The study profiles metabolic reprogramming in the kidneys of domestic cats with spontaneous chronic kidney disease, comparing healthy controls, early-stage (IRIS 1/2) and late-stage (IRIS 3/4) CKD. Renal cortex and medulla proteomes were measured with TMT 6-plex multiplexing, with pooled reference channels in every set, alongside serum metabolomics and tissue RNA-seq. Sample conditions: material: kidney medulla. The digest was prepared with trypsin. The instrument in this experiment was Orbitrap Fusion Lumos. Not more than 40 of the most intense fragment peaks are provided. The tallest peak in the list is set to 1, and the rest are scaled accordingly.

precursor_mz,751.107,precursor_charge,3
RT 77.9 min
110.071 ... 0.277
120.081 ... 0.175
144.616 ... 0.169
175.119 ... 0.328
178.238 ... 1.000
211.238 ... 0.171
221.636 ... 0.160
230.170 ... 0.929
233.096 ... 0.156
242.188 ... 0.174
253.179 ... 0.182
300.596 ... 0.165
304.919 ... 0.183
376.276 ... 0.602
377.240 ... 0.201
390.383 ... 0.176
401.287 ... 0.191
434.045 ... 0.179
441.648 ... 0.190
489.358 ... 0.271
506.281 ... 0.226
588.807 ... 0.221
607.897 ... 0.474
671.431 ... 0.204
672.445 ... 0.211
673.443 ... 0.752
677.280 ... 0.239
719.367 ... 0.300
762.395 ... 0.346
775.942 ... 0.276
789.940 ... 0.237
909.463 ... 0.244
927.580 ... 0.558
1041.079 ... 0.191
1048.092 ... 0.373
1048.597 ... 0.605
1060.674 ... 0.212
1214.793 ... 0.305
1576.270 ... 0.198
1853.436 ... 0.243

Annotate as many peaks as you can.
230.170 [whole tag], 673.443 [y4], 376.276 [y1], 607.897 [y7(2+)], 762.395 [b5], 1214.793 [y7], 909.463 [b6], 789.940 [b10(2+)], 506.281 [b2], 377.240 [b1], 120.081 [immonium F]

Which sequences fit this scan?
(tmt)-FEAGQFQPSK(tmt)PTVK(tmt)
Confidence: 0.99
Runners-up: n/a

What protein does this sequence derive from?
Cytochrome c oxidase assembly factor 6 (LOC101082948, A0ABI7YNJ9), residues 65 to 78.

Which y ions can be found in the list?
y1, y4 and y7.

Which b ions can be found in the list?
b1, b2, b5, b6 and b10.

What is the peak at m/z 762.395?
What appears at m/z 762.395 is b5, namely the first 5 residues (FEAGQ), charge 1+.